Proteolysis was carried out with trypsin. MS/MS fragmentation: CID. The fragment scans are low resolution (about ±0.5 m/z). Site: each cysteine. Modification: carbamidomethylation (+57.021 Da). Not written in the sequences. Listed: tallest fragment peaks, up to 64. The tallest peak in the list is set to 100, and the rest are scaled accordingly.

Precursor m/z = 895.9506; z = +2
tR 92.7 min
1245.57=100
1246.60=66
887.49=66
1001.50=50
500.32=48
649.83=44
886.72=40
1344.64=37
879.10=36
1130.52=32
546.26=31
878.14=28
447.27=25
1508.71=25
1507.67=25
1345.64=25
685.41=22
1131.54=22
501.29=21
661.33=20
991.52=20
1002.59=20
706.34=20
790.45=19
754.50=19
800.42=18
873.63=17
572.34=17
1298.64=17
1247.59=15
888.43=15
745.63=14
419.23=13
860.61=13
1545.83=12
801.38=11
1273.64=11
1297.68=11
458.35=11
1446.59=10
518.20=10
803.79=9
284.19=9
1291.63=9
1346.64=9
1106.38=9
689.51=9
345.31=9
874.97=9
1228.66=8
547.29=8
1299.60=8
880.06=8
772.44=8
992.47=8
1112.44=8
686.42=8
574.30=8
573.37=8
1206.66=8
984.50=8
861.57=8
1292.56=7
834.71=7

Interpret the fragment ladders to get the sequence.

The neutral mass calculated from the precursor m/z 895.9506 and charge 2+ is 1789.887 Da.

The y-ion series, read from the C-terminus, with a start of 19.018 (water plus a proton):
y? 345.31: +326.29 = perhaps Y + Y
y? 458.35: +113.04 = L/I
y? 572.34: +113.99 = N
y? 685.41: +113.07 = L/I
y? 800.42: +115.01 = D
y? 887.49: +87.07 = S
y? 1001.50: +114.01 = N
y? 1130.52: +129.02 = E
y? 1245.57: +115.05 = D
y? 1344.64: +99.07 = V
y? 1507.67: +163.03 = Y
End of the y ladder to MH+: 283.22 = a gap consistent with P + W

b ladder, starting at 1.007 for a proton, read from the N-terminus:
b? 284.19: +283.18 = a gap consistent with P + W
b? 447.27: +163.08 = Y
b? 546.26: +98.99 = V
b? 661.33: +115.07 = D
b? 790.45: +129.12 = E
b? 991.52: +201.07 = a gap consistent with N + S
b? 1106.38: +114.86 = D
b? 1446.59: +340.21 = a gap, not read here
b? 1545.83: +99.24 = V
Spacing between the final b ion and MH+ minus water: 227.05 = a gap consistent with A + R, or K/Q + V, or L/I + N

Combined: (283.18 Da)YVDENSDLNLV(227.05 Da). These steps give only the mass of each gap. Leu and Ile weigh the same, so both are written L.

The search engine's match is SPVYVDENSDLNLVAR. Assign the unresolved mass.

The gap of 283.18 is SPV, calculated 283.153.
The gap of 227.05 is AR, calculated 227.138.
Total: 1789.885 Da calculated, 1789.887 Da from the precursor.

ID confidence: very high
Fragment matches: 345.31 (y3); 458.35 (y4); 572.34 (y5); 685.41 (y6); 800.42 (y7); 887.49 (y8); 1001.50 (y9); 1130.52 (y10); 1245.57 (y11); 1344.64 (y12); 1507.67 (y13); 754.50 (y13++); 803.79 (y14++); 284.19 (b3); 447.27 (b4); 546.26 (b5); 661.33 (b6); 790.45 (b7); 991.52 (b9); 1106.38 (b10); 1446.59 (b13); 1545.83 (b14); 984.50 (y9-NH3); 772.44 (b7-H2O); 419.23 (a4); 518.20 (a5); 886.72 (parent-H2O++); 547.29 (b5 isotope); 573.37 (y5 isotope); 686.42 (y6 isotope); 801.38 (y7 isotope); 888.43 (y8 isotope); 992.47 (b9 isotope); 1002.59 (y9 isotope); 1131.54 (y10 isotope); 1246.60 (y11 isotope); 1345.64 (y12 isotope); 1508.71 (y13 isotope)